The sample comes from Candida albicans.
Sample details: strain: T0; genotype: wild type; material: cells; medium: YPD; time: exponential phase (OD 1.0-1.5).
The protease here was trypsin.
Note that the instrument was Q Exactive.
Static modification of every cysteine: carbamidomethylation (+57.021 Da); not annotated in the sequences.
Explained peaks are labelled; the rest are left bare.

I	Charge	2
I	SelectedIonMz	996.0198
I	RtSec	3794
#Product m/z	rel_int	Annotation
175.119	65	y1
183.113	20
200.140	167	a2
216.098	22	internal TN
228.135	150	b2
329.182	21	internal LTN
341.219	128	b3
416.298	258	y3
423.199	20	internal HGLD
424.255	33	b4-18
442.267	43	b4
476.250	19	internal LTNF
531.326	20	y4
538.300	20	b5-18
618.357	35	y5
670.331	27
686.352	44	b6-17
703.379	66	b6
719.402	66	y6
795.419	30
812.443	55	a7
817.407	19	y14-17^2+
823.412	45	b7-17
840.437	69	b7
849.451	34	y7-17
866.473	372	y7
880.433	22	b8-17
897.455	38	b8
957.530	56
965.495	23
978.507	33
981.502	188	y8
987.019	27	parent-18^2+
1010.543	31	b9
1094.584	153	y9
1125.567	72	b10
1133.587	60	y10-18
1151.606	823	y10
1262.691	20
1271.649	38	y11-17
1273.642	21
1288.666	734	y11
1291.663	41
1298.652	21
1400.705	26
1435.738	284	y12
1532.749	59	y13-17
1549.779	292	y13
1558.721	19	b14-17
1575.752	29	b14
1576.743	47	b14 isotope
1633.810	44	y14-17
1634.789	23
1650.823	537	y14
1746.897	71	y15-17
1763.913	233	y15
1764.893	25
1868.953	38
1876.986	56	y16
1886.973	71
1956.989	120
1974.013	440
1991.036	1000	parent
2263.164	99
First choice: NLLTNFHGLDFTSDKLR - firm
Modifications: none | Matched intensity: 85% | Backbone bonds with an ion: 15 of 16 | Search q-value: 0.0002 | From protein: Small ribosomal subunit protein eS1 (RPS1, P40910) | Protein positions: 95-111 | Species: Candida albicans | Observed mass: 1990.025 Da | Order not fixed by the main ion series: K15-L16